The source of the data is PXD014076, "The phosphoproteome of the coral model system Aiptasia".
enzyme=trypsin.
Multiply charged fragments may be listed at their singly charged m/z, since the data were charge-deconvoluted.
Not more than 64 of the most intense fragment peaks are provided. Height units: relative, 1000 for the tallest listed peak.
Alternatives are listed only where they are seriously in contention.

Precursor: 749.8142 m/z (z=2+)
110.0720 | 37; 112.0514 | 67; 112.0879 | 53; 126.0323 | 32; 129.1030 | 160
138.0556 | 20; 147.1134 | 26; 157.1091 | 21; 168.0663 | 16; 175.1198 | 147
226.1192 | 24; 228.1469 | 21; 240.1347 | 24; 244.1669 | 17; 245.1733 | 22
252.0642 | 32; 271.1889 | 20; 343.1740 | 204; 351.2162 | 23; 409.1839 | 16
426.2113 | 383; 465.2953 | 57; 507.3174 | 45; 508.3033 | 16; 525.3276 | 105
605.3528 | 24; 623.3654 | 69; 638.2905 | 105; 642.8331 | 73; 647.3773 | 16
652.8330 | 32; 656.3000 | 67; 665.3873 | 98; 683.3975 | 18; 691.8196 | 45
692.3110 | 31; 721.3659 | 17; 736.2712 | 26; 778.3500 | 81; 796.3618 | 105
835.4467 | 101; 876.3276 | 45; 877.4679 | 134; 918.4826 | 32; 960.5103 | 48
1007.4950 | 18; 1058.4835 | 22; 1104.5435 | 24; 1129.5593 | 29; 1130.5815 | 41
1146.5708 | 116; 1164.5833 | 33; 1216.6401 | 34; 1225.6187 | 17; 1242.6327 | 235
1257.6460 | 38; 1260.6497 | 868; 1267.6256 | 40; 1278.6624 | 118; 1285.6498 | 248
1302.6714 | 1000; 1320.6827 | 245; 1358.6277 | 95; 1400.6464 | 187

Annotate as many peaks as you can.
  175.12 y(1) +R
  525.33 y(4) +PPR
  228.15 b(2) +RA
  343.17 b(3) +D
  736.27 b(6) +T[Phospho]PD
  157.11 y(1)-H2O
  507.32 y(4)-H2O
  508.30 y(4)-NH3
  665.39 y(6)-H3PO4
  877.47 y(8)-H3PO4
  1058.48 y(9)-H3PO4
  426.21 b(4)-H3PO4
  638.29 b(6)-H3PO4
  876.33 b(8)-H3PO4
  351.22 PPR internal
  112.09 Imm-R-NH3

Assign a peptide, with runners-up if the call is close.
1. RADT[Phospho]PDAS[Phospho]PPRR [99%]

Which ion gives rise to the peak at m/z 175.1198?
m/z 175.1198, ion y(1), the last residue (R), charge 1+.

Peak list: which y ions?
y1 and y4.

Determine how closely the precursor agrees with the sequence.
theoretical_mz=749.8136; error=+0.8 ppm.

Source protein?
BUD13 homolog (A0A913YMD0), residues 156 to 167.